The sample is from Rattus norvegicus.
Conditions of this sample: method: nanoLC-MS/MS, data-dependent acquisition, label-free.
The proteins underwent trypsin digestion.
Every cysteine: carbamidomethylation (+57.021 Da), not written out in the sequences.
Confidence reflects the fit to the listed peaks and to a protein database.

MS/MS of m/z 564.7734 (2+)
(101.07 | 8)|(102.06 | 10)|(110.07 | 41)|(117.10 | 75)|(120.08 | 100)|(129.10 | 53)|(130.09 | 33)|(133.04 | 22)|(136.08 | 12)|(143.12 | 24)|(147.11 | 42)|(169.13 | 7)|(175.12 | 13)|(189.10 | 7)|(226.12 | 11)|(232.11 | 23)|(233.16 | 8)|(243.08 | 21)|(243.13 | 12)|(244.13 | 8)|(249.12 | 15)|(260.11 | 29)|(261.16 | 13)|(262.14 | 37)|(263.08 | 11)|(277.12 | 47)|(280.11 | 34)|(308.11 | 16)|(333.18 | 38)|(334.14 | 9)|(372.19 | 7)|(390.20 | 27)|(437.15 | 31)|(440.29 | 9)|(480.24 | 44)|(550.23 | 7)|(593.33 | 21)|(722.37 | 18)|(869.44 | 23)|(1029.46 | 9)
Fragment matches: 102.06 immonium E | 120.08 immonium F | 129.10 y1-18 | 130.09 y1-17 | 133.04 immonium C(cam) | 147.11 y1 | 232.11 a2 | 233.16 internal LF-28 | 243.13 internal EL | 244.13 y2-18 | 249.12 internal FE-28 | 260.11 b2 | 261.16 internal LF | 262.14 y2 | 277.12 internal FE | 280.11 internal CF-28 | 308.11 internal CF | 333.18 y3 | 334.14 internal FAD | 372.19 internal FEL-18 | 390.20 internal FEL | 437.15 internal CFE | 480.24 y4 | 550.23 internal CFEL | 593.33 y5 | 722.37 y6 | 869.44 y7 | 1029.46 y8
ID: VCFELFADK
Match confidence: firm
Mods: only the fixed ones
Formula: C52H77N11O15S
Precursor mass error: +0.1 ppm
Observed mass: 1127.532 Da
Order not shown by the fragments: none